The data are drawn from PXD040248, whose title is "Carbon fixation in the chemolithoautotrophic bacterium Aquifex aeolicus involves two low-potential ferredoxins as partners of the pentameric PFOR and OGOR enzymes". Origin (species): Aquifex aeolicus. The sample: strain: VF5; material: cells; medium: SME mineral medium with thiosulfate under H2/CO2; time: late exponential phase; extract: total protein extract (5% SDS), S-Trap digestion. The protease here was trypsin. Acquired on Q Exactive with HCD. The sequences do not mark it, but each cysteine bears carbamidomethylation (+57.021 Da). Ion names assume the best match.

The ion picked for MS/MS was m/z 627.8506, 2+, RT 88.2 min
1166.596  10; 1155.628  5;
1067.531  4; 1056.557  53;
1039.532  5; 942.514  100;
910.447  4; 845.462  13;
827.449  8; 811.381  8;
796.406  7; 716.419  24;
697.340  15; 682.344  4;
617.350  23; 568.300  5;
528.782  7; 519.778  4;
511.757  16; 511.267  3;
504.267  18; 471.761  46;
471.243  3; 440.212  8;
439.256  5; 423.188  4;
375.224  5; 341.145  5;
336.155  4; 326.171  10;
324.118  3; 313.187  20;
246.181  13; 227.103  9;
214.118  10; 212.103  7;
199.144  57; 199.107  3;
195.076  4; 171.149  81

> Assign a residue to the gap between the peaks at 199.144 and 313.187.
A residue mass of 114.043, that of asparagine (N), matches the observed gap of 114.043.

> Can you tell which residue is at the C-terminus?
Lysine (K).

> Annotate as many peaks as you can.
171.149  a_2
199.107  internal PE-CO
199.144  b_2
212.103  internal NP
214.118  internal VN
227.103  internal PE
246.181  y_2
313.187  b_3
326.171  internal PEV
341.145  internal NPE
375.224  y_3
439.256  internal PEVI
440.212  internal VNPE
471.243  internal EVIE
471.761  y_8 2+
504.267  y_4
519.778  y_9-H2O 2+
528.782  y_9 2+
568.300  internal PEVIE
617.350  y_5
697.340  internal PEVIEE
716.419  y_6
827.449  y_7-H2O
845.462  y_7
942.514  y_8
1039.532  y_9-NH3
1056.557  y_9
1155.628  y_10

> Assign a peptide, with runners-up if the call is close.
VVNPEVIEEVK (confidence 0.99)

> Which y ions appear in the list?
y2, y3, y4, y5, y6, y7, y8, y9 and y10.

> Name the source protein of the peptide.
Pyruvate carboxylase c-terminal domain (pycA, O67484), residues 2 to 12.

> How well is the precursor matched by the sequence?
Since the calculated m/z is 627.8506, the error works out to -0.1 ppm.